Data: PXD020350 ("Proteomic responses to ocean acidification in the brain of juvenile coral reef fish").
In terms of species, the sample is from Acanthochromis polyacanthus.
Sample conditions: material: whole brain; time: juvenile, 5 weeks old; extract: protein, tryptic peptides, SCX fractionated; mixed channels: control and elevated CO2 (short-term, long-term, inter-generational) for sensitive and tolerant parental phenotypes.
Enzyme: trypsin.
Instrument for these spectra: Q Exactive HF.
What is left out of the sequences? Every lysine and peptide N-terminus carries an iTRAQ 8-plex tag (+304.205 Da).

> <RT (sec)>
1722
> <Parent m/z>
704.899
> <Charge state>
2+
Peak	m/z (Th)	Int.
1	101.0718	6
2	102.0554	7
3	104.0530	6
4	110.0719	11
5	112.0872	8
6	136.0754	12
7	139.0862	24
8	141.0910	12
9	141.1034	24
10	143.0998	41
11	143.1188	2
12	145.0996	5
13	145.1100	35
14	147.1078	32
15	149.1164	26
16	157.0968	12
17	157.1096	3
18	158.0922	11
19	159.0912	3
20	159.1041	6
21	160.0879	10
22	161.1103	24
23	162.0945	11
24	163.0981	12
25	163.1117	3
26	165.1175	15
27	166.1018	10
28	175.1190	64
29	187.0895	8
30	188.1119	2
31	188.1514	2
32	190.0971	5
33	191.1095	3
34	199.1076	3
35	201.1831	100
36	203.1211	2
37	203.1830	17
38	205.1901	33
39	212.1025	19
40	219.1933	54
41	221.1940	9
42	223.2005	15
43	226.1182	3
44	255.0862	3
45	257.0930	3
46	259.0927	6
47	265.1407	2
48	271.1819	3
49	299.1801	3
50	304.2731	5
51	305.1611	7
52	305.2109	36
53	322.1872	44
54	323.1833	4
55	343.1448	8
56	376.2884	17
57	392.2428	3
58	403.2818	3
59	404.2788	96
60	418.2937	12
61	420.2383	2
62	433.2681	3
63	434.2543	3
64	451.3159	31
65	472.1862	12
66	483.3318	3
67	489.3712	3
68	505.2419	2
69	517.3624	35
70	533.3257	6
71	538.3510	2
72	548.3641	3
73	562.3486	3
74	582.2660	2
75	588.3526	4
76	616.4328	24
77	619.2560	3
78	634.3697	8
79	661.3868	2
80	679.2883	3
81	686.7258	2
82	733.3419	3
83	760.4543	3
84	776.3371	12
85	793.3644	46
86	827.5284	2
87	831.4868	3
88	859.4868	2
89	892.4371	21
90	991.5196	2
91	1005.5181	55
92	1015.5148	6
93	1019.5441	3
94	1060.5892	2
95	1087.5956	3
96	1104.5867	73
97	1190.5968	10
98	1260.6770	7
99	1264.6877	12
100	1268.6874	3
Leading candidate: VIVPNMEFR
Chance of being right: 99%
Alternative assignments: none found
Modified residues: only the fixed ones; Chemical formula: C57[13C]7H105N16[15N]O16S; Monoisotopic mass: 1407.7851 Da; Intensity explained: 38%; Cleavages seen: 6 of 8; Source protein: Exportin-2 (A0A3Q1FA05); Residues: 347-355; Neutral mass: 1407.783 Da
Fragment matches: y1 +R = 175.1190 | y2 +F = 322.1872 | y4 +ME = 582.2660 | y6 +PN = 793.3644 | y7 +V = 892.4371 | y8 +I = 1005.5181 | b1 +V = 404.2788 | b2 +I = 517.3624 | b3 +V = 616.4328 | b5 +PN = 827.5284 | y1-H2O = 157.1096 | y1-NH3 = 158.0922 | y2-NH3 = 305.1611 | y5-NH3 = 679.2883 | y6-NH3 = 776.3371 | a1 = 376.2884 | a2 = 489.3712 | internal PNM = 343.1448 | internal PNME = 472.1862 | internal PNMEF = 619.2560 | imm. E = 102.0554 | imm. M = 104.0530 | imm. R-NH3 = 112.0872 | tag ion = 305.2109